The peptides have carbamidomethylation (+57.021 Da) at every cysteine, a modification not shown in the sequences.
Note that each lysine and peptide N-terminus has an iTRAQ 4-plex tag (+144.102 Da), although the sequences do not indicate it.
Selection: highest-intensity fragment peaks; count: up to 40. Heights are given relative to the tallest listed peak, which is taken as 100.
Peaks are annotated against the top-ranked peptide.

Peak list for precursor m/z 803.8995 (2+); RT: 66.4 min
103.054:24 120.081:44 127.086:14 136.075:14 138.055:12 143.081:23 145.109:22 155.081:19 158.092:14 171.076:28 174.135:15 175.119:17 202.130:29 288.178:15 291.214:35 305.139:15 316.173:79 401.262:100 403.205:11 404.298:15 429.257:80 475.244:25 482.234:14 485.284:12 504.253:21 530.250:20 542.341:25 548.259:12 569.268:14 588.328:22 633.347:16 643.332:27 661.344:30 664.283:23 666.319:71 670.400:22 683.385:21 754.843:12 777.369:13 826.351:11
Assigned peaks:
mz,ion
145.11,tag ion
158.09,y1-NH3
174.14,a1
175.12,y1
202.13,b1
288.18,a2
316.17,b2
401.26,a3
403.21,y4
429.26,b3
504.25,y5
542.34,b4
664.28,y6
670.40,b5
777.37,y7
Suggested sequence: GNLLQCICTGNGR
Probability correct: 99%
Mods: only the fixed ones | Explained intensity: 47% | Backbone bonds with an ion: 10 of 12 | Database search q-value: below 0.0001 | Source protein: Fibronectin (FN1, P02751) | Taxon: Homo sapiens | Measured neutral mass: 1605.784 Da | Residues whose order the peaks leave open: G10-G12

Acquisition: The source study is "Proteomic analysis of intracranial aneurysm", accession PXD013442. Origin (species): Homo sapiens. Conditions of this sample: material: brain vessel tissue; groups in itraq mix: control and three intracranial aneurysm subgroups (pooled). Enzyme used for proteolysis: trypsin. Instrument = LTQ Orbitrap; fragmentation = HCD.